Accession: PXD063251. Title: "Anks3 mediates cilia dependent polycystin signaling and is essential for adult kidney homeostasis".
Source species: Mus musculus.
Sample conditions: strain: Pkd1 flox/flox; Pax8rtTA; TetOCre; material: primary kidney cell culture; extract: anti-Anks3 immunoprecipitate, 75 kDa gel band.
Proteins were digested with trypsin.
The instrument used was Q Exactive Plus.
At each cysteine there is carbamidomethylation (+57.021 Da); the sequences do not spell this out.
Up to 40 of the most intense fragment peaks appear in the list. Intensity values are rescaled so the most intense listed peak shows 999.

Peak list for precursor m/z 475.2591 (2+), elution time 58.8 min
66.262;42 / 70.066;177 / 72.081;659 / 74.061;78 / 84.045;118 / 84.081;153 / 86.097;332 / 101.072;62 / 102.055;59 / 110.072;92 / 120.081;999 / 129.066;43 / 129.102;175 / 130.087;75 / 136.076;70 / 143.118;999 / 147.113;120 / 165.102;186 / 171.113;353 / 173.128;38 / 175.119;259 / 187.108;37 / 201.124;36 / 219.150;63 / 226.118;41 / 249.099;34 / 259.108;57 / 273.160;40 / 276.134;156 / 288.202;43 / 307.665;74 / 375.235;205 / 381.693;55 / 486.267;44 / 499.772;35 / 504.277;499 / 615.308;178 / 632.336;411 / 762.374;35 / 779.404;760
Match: AVFQESIR
Certainty: confident
PTMs: none; Elemental formula: C42H68N12O13; Precursor error: +0.8 ppm; Bond coverage: 6 of 7; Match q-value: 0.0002; Protein match: Kinesin-like protein KIF2A (Kif2a, P28740); Protein positions: 629-636; Protein's organism: Mus musculus; Observed mass: 948.504 Da
Ion assignments: 175.12 -> y1 +R, 288.20 -> y2 +I, 375.24 -> y3 +S, 504.28 -> y4 +E, 632.34 -> y5 +Q, 779.40 -> y6 +F, 171.11 -> b2 +AV, 486.27 -> y4-H2O, 615.31 -> y5-NH3, 307.67 -> y5-H2O²⁺, 762.37 -> y6-NH3, 381.69 -> y6-NH3²⁺, 143.12 -> a2, 173.13 -> int SI-CO, 201.12 -> int SI, 276.13 -> int FQ, 72.08 -> imm V, 84.05 -> imm E-H2O, 86.10 -> imm L/I, 101.07 -> imm Q, 102.06 -> imm E, 120.08 -> imm F